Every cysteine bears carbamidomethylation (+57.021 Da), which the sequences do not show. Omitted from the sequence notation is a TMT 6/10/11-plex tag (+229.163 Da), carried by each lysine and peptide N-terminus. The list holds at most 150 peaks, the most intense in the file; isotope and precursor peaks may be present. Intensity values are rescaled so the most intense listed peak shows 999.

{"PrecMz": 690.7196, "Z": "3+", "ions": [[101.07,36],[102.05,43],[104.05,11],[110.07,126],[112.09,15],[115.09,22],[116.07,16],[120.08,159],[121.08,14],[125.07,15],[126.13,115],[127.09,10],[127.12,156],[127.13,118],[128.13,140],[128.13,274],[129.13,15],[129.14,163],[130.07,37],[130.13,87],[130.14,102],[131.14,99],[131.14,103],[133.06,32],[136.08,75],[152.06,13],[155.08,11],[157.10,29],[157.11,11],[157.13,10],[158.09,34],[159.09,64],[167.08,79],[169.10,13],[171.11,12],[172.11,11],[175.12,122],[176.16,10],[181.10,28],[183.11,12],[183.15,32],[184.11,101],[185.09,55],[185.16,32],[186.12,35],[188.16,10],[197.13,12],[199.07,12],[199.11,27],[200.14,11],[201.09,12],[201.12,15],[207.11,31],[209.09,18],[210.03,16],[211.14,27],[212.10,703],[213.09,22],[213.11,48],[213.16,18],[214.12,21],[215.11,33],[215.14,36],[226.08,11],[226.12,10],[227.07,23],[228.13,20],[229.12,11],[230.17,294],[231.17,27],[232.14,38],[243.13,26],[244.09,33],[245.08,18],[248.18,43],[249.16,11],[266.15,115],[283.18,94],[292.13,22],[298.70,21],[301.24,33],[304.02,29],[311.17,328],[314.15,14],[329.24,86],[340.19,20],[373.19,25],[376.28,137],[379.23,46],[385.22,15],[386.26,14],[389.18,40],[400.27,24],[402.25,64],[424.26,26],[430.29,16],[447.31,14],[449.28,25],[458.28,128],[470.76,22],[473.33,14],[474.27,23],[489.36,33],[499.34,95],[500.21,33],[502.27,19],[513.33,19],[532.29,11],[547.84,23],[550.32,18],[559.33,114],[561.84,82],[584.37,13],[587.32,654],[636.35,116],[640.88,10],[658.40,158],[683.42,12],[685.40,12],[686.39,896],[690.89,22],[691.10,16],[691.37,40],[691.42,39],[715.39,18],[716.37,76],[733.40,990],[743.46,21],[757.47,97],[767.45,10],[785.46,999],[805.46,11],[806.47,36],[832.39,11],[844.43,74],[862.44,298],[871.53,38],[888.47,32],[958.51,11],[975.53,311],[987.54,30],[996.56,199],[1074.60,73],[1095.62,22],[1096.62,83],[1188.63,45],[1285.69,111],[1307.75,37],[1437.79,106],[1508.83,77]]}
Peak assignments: 175.12 y1, 232.14 y2, 402.25 y4, 636.35 y6, 733.40 y7, 862.44 y8, 975.53 y9, 1074.60 y10, 1188.63 y11, 1285.69 y12, 329.24 b1, 458.28 b2, 587.32 b3, 686.39 b4, 785.46 b5, 996.56 b7, 1095.62 b8, 157.11 y1-H2O, 158.09 y1-NH3, 215.11 y2-NH3, 385.22 y4-NH3, 532.29 y5-NH3, 715.39 y7-H2O, 716.37 y7-NH3, 844.43 y8-H2O, 767.45 b5-H2O, 301.24 a1, 430.29 a2, 559.33 a3, 658.40 a4, 757.47 a5, 157.10 internal PS-CO, 167.08 internal PS-H2O, 171.11 internal GL, 184.11 internal PN-CO, 185.09 internal PS, 185.16 internal VI-CO, 186.12 internal NV-CO, 197.13 internal VP, 201.12 internal EV-CO, 212.10 internal PN, 213.16 internal VI, 214.12 internal NV, 215.14 internal IE-CO, 228.13 internal GLG, 229.12 internal EV, 243.13 internal IE, 292.13 internal SFG, 311.17 internal VPN, 340.19 internal IEP, 389.18 internal PSFG, 424.26 internal PNVI, 502.27 internal PSFGL, 102.05 immonium E, 112.09 immonium R-NH3, 120.08 immonium F, 230.17 whole tag, 126.13 tag reporter, 127.12 tag reporter, 127.13 tag reporter, 128.13 tag reporter, 128.13 tag reporter, 129.13 tag reporter, 129.14 tag reporter, 130.13 tag reporter, 130.14 tag reporter, 131.14 tag reporter, 131.14 tag reporter, 121.08 immonium F 13C, 213.11 internal PN 13C, 231.17 whole tag 13C
Best hit: VEEVVPNVIEPSFGLGR (0.99)
PTMs: only the fixed ones
Elemental formula: C91[13C]4H153N22[15N]O28
Theoretical neutral mass: 2069.1360 Da
Mass error: +0.5 ppm
Cleavages seen: 14 of 16
Protein match: Glycine--tRNA ligase (GARS1, P41250)
Termini: one end was not made by the enzyme

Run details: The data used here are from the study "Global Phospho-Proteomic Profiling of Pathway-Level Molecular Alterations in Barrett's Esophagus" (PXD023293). The sample comes from Homo sapiens. Digest: trypsin. The experiment used Q Exactive HF-X as its mass spectrometer. Fragment peaks have been charge-reduced to 1+ wherever their charge could be determined.